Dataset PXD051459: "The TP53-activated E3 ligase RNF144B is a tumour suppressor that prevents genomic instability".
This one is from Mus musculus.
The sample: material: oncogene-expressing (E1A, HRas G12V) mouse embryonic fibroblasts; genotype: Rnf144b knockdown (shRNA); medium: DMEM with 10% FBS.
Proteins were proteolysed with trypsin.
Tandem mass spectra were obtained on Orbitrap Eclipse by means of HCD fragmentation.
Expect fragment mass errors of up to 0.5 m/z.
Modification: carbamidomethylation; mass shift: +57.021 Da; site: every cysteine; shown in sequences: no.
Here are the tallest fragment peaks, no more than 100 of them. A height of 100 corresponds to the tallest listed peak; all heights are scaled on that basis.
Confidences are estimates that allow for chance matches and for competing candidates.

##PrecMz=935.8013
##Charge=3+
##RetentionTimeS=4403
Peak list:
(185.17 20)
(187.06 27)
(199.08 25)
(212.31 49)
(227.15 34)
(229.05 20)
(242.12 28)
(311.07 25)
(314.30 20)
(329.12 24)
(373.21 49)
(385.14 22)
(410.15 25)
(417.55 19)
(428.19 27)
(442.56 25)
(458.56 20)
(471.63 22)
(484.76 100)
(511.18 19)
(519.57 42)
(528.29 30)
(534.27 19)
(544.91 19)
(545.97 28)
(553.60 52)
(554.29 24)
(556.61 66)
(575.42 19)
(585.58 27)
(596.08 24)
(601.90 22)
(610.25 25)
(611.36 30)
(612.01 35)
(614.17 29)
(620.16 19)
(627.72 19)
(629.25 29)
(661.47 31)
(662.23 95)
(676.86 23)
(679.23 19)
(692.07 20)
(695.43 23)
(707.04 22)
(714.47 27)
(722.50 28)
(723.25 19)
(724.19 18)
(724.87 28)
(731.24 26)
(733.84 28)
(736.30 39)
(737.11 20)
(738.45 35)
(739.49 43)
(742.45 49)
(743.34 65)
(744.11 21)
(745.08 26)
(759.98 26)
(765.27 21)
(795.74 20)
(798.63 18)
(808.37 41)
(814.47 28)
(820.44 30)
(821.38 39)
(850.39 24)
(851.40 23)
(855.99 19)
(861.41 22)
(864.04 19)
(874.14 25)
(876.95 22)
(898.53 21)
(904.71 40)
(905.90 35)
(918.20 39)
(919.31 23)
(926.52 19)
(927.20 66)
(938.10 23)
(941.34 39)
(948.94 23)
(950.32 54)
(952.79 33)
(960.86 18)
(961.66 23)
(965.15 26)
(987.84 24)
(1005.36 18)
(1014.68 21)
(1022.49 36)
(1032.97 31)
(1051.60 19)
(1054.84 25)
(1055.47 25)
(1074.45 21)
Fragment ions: y3 +PEK = 373.21, y6 +HVE = 738.45, y8 +YL = 1014.68, y18++ = 1032.97, b2 +SP = 185.17, b3 +G = 242.12, b4 +S = 329.12, b5 +V = 428.19, b11 = 1055.47, b8 or b15++ = 742.45
Proposed peptides: {"SPGSVTVNPESSVEIPNPYLHVEPEK": 0.99}
Modified residues: none
Monoisotopic mass: 2804.3869 Da
Explained intensity: 10%
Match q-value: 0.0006
Precursor neutral mass: 2804.382 Da
Order taken from the database: S1-P2, T6-N8, P9-S11, S12-P18, Y19-L20, H21-E23, P24-K26